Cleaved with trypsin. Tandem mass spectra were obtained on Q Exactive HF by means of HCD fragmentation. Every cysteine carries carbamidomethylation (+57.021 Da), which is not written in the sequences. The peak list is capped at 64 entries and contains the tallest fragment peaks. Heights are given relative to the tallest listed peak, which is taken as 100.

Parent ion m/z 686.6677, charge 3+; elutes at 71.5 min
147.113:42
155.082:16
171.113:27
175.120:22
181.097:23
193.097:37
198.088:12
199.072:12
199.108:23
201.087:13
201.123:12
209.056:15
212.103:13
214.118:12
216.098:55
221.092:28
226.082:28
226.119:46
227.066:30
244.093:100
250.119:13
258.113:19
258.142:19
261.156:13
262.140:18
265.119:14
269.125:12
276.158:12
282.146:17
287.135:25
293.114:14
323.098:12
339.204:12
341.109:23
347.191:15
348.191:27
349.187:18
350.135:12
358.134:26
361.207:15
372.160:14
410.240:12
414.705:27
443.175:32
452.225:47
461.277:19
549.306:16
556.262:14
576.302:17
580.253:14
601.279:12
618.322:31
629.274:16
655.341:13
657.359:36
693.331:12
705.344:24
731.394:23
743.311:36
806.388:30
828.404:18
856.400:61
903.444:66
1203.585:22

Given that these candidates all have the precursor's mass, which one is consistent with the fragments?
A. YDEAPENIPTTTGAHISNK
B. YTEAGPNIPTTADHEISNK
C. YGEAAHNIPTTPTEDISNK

Option C.

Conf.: 99%
Annotation: [(903.444, "y8"), (856.400, "b8"), (452.225, "y8++"), (147.113, "y1"), (193.097, "a2"), (743.311, "b7"), (443.175, "internal PTED"), (806.388, "y7"), (221.092, "b2"), (348.191, "y3"), (705.344, "y6"), (461.277, "y4"), (828.404, "a8"), (576.302, "y5"), (629.274, "b6"), (372.160, "b7++"), (556.262, "internal PTEDI"), (261.156, "y2"), (350.135, "b3")]